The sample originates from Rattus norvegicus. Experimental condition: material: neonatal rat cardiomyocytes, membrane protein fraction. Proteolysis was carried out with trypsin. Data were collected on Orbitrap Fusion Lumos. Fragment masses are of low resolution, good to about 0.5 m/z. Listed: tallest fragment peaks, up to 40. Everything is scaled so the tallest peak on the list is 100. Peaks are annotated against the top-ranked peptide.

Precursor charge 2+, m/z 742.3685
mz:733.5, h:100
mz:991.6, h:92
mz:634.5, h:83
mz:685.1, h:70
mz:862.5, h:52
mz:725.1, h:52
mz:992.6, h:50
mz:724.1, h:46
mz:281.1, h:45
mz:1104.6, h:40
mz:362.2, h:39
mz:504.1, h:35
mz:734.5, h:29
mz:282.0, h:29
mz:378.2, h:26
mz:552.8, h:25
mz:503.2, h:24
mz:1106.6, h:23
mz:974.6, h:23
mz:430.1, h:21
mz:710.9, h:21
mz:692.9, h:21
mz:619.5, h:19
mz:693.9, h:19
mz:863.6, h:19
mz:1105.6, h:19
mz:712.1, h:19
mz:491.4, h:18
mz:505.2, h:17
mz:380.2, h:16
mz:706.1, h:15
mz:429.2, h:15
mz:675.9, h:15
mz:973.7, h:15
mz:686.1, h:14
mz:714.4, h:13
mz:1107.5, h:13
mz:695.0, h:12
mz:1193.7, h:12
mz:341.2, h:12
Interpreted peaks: [(378.2, "y4"), (491.4, "y5 +L"), (619.5, "y6 +K"), (862.5, "y8 +NE"), (991.6, "y9 +E"), (1104.6, "y10 +I"), (552.8, "y10++"), (634.5, "y11++ +Y"), (685.1, "y12++ +T"), (380.2, "b3 +DTY"), (1106.6, "b9"), (1193.7, "b10 +S"), (974.6, "y9-NH3"), (675.9, "y12-H2O++"), (362.2, "b3-H2O"), (733.5, "precursor-H2O++"), (863.6, "y8 isotope"), (992.6, "y9 isotope"), (1105.6, "y10 isotope"), (1107.5, "b9 isotope")]
Candidate peptides:
* DTYIENEKLSSGK 99%
Chemical formula: C63H102N16O25 | From protein: Dolichyl-diphosphooligosaccharide--protein glycosyltransferase subunit 1 (Rpn1, P07153) | Protein positions: 578-590 | Species: Rattus norvegicus | Observed mass: 1482.722 Da